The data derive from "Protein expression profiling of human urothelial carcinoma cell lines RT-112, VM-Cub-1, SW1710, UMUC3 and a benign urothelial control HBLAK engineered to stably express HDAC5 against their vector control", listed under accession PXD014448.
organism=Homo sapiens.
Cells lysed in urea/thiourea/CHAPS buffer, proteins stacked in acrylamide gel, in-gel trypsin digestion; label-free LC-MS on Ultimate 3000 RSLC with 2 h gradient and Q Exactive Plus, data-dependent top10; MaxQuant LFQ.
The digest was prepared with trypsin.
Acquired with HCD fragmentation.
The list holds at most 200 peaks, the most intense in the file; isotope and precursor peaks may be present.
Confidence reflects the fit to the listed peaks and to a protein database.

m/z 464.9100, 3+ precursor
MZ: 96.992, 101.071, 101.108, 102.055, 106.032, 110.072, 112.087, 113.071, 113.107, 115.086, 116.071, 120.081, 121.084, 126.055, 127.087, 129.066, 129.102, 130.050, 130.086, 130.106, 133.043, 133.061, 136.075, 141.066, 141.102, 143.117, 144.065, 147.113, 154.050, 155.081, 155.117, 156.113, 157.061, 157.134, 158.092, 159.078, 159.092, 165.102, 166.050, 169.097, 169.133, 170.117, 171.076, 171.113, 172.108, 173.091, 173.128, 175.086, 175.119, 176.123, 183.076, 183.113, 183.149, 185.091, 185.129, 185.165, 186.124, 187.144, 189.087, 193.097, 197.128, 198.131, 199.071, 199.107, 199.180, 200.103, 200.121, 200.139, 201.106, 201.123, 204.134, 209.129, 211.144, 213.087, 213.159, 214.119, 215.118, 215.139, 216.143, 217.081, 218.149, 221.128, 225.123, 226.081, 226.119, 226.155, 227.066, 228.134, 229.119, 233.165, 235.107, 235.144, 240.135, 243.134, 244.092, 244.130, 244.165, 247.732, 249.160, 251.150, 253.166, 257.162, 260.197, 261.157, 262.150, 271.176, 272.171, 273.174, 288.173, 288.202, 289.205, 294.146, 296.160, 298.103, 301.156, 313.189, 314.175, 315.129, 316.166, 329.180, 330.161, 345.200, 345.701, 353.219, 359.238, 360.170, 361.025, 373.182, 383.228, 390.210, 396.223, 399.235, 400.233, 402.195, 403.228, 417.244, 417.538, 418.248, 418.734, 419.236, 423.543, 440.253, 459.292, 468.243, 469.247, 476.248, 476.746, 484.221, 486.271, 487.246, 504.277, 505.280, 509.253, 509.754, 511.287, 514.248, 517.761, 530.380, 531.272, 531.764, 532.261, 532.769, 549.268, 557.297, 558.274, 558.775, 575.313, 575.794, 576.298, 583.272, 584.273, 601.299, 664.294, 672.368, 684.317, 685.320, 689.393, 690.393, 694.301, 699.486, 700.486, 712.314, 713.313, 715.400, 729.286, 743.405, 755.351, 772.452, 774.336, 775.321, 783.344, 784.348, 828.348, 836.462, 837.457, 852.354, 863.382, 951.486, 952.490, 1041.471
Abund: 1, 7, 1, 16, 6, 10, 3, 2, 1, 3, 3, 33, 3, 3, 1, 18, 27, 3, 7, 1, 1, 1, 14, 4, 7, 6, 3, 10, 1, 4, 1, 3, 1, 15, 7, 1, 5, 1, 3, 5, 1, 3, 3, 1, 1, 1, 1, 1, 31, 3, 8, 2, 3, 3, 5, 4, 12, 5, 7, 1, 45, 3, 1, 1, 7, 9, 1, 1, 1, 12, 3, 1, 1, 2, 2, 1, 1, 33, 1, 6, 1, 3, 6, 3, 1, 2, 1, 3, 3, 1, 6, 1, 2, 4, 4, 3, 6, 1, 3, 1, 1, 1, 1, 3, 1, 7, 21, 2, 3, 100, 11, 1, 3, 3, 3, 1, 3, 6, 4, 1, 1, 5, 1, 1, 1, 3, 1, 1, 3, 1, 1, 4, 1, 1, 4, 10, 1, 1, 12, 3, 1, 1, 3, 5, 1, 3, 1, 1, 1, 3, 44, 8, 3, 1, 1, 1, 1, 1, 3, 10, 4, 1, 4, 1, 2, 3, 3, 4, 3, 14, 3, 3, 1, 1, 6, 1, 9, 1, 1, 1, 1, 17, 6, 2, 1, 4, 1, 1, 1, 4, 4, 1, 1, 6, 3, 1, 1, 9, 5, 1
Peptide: EIAQDFK[+57.0215]TDLR
Certainty: 90%
Formula: C60H97N17O21 | Calculated monoisotopic mass: 1391.7045 Da | Share of listed intensity explained: 49% | Bonds covered: 8 of 10 | Neutral mass: 1391.708 Da
Assigned peaks: Imm-Q at 101.071, a(1) at 102.055, Imm-R-NH3 at 112.087, Imm-F at 120.081, Imm-F iso1 at 121.084, internal-IA-CO at 157.134, y(1)-NH3 at 158.092, internal-AQ-CO at 172.108, y(1) at 175.119, y(1) iso1 at 176.123, internal-IA at 185.129, internal-TD-CO at 189.087, internal-TD-H2O at 199.071, internal-AQ at 200.103, internal-AQ iso1 at 201.106, internal-DL-CO at 201.123, a(2) at 215.139, a(2) iso1 at 216.143, internal-TD at 217.081, b(2)-H2O at 225.123, internal-DL at 229.119, b(2) at 243.134, internal-QD at 244.092, y(4)-NH3++ at 244.130, y(2)-NH3 at 271.176, y(2) at 288.202, y(2) iso1 at 289.205, b(3)-H2O at 296.160, internal-IAQ at 313.189, internal-AQD at 315.129, y(5)++ at 345.200, y(5)++ iso1 at 345.701, internal-K[+57.0215]TD at 402.195, y(3) at 403.228, y(6)++ at 418.734, y(6)++ iso1 at 419.236, y(7)++ at 476.248, y(7)++ iso1 at 476.746, y(4)-H2O at 486.271, y(4)-NH3 at 487.246, y(4) at 504.277, y(4) iso1 at 505.280, y(8)-H2O++ at 531.272, y(8)-NH3++ at 531.764, y(8)-NH3++ iso1 at 532.261, internal-DFK[+57.0215]T at 549.268, y(9)++ at 575.794, y(9)++ iso1 at 576.298, y(5)-NH3 at 672.368, y(5) at 689.393, y(5) iso1 at 690.393, y(6) at 836.462, y(7) at 951.486, y(7) iso1 at 952.490